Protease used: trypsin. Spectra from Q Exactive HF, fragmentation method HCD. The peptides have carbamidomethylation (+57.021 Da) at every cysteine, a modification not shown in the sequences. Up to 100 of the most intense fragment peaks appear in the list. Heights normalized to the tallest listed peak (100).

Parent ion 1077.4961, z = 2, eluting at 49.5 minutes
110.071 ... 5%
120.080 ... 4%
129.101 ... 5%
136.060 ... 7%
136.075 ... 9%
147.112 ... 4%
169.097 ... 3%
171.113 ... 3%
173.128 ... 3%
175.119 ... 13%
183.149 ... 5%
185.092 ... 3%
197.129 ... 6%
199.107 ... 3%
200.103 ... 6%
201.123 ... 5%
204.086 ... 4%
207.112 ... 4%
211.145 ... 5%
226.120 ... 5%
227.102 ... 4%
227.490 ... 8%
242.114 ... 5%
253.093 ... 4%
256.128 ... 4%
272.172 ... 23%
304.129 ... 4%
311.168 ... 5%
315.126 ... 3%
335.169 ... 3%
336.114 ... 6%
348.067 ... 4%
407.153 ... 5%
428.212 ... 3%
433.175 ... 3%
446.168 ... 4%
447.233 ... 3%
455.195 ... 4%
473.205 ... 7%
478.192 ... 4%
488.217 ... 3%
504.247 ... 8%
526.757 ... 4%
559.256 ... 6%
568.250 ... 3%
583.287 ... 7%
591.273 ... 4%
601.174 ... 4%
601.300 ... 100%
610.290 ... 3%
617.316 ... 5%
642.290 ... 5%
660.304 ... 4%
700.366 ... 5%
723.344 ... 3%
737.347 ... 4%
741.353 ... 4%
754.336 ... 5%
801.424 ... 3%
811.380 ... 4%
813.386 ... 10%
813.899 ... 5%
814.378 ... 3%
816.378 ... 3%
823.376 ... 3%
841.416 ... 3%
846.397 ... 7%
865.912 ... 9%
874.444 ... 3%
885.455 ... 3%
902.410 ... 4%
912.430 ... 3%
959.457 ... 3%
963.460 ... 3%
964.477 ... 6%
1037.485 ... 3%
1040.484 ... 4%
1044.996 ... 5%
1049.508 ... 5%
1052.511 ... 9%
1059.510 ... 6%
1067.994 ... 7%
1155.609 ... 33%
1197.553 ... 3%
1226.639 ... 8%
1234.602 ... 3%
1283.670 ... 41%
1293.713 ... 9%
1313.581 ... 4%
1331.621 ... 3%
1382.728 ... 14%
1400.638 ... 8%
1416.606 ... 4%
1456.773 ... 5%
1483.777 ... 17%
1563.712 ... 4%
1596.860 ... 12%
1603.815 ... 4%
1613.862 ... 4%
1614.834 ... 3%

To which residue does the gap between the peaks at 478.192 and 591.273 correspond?
The gap is 113.081, which matches leucine or isoleucine (L/I), residue mass 113.084.

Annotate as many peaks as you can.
{"y5": 601.300, "imm Y": 136.075, "y12": 1400.638, "y4": 504.247, "y5-18": 583.287, "b3": 200.103, "y8": 964.477, "y6": 700.366, "y1-18": 129.101, "b7": 754.336, "int AGYD": 407.153, "y1": 147.112, "b5": 478.192, "b6": 591.273, "y13": 1563.712, "int PPME": 455.195, "y7": 801.424}

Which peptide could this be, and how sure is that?
AAGYDLYSAYDYTVPPMEK
Confidence: 99%
Likely also present: IMDQALTVGAPVIGLNDSGGAR [z=2] - y1 175.119, y5 447.233, b4 488.217, b5 559.256, y12 1155.609, y13 1226.639, y14 1283.670, y15 1382.728, y16 1483.777, y17 1596.860